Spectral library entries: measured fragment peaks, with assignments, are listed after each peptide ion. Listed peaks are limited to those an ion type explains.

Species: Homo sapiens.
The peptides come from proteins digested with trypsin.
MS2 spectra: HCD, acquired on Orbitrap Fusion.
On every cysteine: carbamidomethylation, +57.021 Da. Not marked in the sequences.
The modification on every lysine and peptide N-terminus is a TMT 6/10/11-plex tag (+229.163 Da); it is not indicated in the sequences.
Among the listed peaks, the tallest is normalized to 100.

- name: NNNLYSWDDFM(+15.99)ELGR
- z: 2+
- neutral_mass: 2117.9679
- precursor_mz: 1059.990
m/z          Abundance    Annotation
120.0805     3            immonium F
159.0915     2            immonium W
175.1186     6            y1
230.1702     20           cleaved tag
232.1402     3            y2
344.2134     6            b1
345.2249     6            y3
456.2572     3            y4-H2O
458.2548     5            b2
474.2658     3            y4
544.3038     2            a3
572.2997     11           b3
657.3882     6            a4
685.3833     12           b4
704.3724     16           y6-CH4SO
768.3731     3            y6
819.3997     13           y7-CH4SO
848.4464     11           b5
935.4824     7            b6
1027.9929    100          precursor-CH4SO++
1051.4788    5            precursor-NH3++
1207.5348    6            y10-CH4SO
1236.5824    9            b8
1334.5944    3            b9-NH3
1351.6119    11           b9
1370.5952    9            y11-CH4SO
1470.6909    5            a10
1483.6882    3            y12-CH4SO
1498.6711    3            b10
How sure: 99%

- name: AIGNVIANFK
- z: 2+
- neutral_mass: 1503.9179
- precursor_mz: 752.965
m/z          Abundance    Annotation
120.0809     15           immonium F
230.1700     100          cleaved tag
273.2122     16           a1
301.2070     46           b1
376.2756     59           y1
386.2957     10           a2
414.2915     33           b2
471.3105     15           b3
523.3436     21           y2
585.3553     30           b4
637.3849     25           y3
656.4303     12           a5
684.4246     43           b5
708.4252     49           y4
743.9634     13           precursor-H2O++
744.4586     46           precursor-NH3++
797.5088     35           b6
821.5077     46           y5
868.5448     24           b7
920.5801     14           y6
982.5912     15           b8
1034.6151    11           y7
1091.6396    49           y8
1129.6553    9            b9
1204.7295    22           y9
How sure: 99%

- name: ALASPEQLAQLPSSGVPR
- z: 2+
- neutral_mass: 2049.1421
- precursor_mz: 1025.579
m/z          Abundance    Annotation
175.1192     8            y1
230.1701     45           cleaved tag
255.1449     12           y2-NH3
272.1714     16           y2
273.2120     13           a1
301.2070     50           b1
355.1607     7            PEQ internal
386.2969     13           a2
414.2911     54           b2
428.2142     4            PSSGV internal
428.2608     4            y4
457.3335     6            a3
485.3283     63           b3
515.2935     5            y5
544.3645     12           a4
554.3521     6            b4-H2O
572.3607     74           b4
699.3790     52           y7
798.4575     12           b6
812.4618     18           y8
898.5229     5            a7
926.5159     26           b7
940.5203     14           y9
1011.5583    31           y10
1016.5788    20           precursor-H2O++
1017.0724    37           precursor-NH3++
1039.6006    17           b8
1110.6372    20           b9
1124.6401    19           y11
1238.6964    28           b10
1252.7036    19           y12
1351.7791    31           b11
1381.7443    8            y13
1461.7744    5            y14-NH3
1478.7965    100          y14
1547.8066    4            y15-H2O
1565.8279    57           y15
1636.8651    54           y16
1749.9453    30           y17
1778.9786    5            b16
How sure: 99%